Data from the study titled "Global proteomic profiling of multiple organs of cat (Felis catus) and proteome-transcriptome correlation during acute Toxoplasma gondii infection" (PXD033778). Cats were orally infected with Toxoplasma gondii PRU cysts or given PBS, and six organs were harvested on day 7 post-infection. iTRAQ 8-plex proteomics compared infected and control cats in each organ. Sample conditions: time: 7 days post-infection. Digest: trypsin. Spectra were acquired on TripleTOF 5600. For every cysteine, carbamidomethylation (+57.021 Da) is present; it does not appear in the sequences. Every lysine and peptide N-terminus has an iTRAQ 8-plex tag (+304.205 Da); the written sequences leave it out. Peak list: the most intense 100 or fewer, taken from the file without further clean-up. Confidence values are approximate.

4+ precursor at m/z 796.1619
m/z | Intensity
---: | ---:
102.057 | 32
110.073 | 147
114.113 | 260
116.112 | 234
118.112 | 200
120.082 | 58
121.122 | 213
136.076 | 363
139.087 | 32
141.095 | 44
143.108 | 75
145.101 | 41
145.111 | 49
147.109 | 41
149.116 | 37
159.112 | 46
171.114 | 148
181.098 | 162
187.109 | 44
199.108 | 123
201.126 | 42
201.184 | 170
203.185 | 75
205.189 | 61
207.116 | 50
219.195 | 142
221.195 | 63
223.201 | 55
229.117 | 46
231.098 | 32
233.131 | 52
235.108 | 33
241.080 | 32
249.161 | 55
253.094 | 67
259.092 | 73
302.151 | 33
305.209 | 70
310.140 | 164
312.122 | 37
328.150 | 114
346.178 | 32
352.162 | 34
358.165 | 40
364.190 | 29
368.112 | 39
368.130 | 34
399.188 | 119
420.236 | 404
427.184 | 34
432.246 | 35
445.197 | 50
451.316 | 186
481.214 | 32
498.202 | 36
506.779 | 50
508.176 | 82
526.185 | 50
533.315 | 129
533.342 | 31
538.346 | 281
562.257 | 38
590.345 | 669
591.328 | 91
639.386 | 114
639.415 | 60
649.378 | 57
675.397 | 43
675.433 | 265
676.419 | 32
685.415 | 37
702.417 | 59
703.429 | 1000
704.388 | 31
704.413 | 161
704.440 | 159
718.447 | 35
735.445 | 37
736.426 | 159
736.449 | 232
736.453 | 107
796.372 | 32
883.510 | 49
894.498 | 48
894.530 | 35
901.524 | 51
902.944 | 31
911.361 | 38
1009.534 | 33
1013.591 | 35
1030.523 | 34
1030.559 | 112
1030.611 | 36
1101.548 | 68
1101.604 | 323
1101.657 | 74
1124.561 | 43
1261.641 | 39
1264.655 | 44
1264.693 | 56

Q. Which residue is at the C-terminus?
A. Residue: lysine (K).

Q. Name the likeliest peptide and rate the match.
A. {"DLGLPTEAYISVEEVHDDGTPTSK": "near certain, 99%"}

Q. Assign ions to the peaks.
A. imm(H) (110.07); reporter ion (114.11); reporter ion (116.11); reporter ion (118.11); reporter ion (121.12); imm(Y) (136.08); internal PT-H2O (181.10); internal PT (199.11); internal VE (229.12); internal TE (231.10); internal AY (235.11); internal EE-H2O (241.08); internal HD (253.09); internal EE (259.09); intact tag (305.21); internal PTE-H2O (310.14); internal PTE (328.15); internal VHD (352.16); internal PTEA (399.19); b1+ (420.24); y1+ (451.32); b2+ (533.32); y2+ (538.35); b3+ (590.35); y3+ (639.39); a4+ (675.43); b4-H2O+ (685.42); b4+ (703.43); y4-H2O+ (718.45); y4+ (736.45); b6-H2O+ (883.51); y6+ (894.53); b6+ (901.52); y14++ (902.94); y7+ (1009.53); b7+ (1030.56); b8+ (1101.60); y8+ (1124.56); y9+ (1261.64); b9+ (1264.66)

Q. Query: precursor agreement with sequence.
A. Taking 796.1645 as the calculated m/z, the error equals -3.2 ppm.

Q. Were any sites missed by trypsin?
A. Zero.

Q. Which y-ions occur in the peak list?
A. y1, y2, y3, y4, y6, y7, y8, y9 and y14.

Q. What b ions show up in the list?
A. b1, b2, b3, b4, b6, b7, b8 and b9.